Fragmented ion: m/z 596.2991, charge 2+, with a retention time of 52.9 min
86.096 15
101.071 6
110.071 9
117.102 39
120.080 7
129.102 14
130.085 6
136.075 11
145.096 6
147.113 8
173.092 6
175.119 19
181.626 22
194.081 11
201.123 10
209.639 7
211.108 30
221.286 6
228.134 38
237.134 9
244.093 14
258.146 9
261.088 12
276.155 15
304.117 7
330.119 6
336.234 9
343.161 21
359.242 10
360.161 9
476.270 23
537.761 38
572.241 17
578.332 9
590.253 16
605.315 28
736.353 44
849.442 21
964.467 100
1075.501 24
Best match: VQDIMETVEK 0.99
Molecular formula: C50H86N12O19S
Precursor error: -1.4 ppm
Share of listed intensity explained: 68%
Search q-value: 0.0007
Observed mass: 1190.584 Da
Residues the ladder does not order: V1-Q2, T7-V8
Labelled peaks: [(964.47, "y(8)"), (736.35, "y(6)"), (537.76, "y(9)-H2O++"), (228.13, "b(2)"), (211.11, "b(2)-NH3"), (605.32, "y(5)"), (1075.50, "y(9)-NH3"), (476.27, "y(4)"), (343.16, "b(3)"), (849.44, "y(7)"), (86.10, "immonium L/I"), (276.16, "y(2)"), (244.09, "int(QD)"), (129.10, "y(1)-H2O"), (261.09, "int(ME)"), (201.12, "int(TV)"), (360.16, "int(DIM)"), (258.15, "y(2)-H2O"), (147.11, "y(1)"), (101.07, "immonium Q"), (130.09, "y(1)-NH3")]

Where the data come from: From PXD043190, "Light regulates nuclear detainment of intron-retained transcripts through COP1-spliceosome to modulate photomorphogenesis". The biological material was derived from Arabidopsis thaliana. The digest was prepared with trypsin. MS2 spectra: HCD, acquired on Orbitrap Fusion.